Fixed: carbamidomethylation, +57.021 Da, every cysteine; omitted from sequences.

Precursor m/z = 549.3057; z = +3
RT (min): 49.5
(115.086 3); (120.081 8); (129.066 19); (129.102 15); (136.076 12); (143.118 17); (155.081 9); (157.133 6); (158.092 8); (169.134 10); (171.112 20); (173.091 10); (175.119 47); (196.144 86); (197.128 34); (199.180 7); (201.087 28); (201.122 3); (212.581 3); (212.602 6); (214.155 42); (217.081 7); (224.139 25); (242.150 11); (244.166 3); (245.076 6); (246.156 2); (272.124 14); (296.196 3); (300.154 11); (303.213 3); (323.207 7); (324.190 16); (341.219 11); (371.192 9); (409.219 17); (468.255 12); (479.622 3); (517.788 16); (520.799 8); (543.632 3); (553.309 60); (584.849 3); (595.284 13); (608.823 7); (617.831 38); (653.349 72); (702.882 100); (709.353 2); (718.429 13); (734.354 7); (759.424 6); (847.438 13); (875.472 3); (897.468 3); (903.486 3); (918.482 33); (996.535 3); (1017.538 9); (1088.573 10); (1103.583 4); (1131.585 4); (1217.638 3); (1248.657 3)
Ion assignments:
ion	m/z
Imm-Y	136.076
int(VA-CO)	143.118
y1-NH3	158.092
int(VA)	171.112
int(AE-CO)	173.091
y1	175.119
int(AE)	201.087
a2	214.155
b2-H2O	224.139
b2	242.150
y2	246.156
int(AEA)	272.124
int(VAE)	300.154
b3-H2O	323.207
b3-NH3	324.190
b3	341.219
int(VAEA)	371.192
y3	409.219
y8++	468.255
y9++	517.788
parent-NH3+++	543.632
y10++	553.309
y5	595.284
y11-H2O++	608.823
y11++	617.831
y12++	653.349
y13++	702.882
y6-NH3	734.354
y14++	759.424
y7-NH3	847.438
y8-NH3	918.482
y9-NH3	1017.538
Proposed peptide: QIVAEAVALRGEYAR (confidence 99%)
Modified residues: none
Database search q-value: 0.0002
From protein: Peptidyl-dipeptidase Dcp (SAMN04488557_3270, A0A1I7NSJ6)
Neutral mass: 1644.895 Da
Stretches of unproven order: A8-R10, G11-E12

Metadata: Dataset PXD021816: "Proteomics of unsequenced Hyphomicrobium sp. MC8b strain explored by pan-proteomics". The sample was taken from Hyphomicrobium sp. MC8b. Sample details: strain: MC8b; material: cells; medium: mineral minimal medium; time: exponential phase; genome: PRJEB40967. Protease: trypsin. Spectrometer: Q Exactive HF.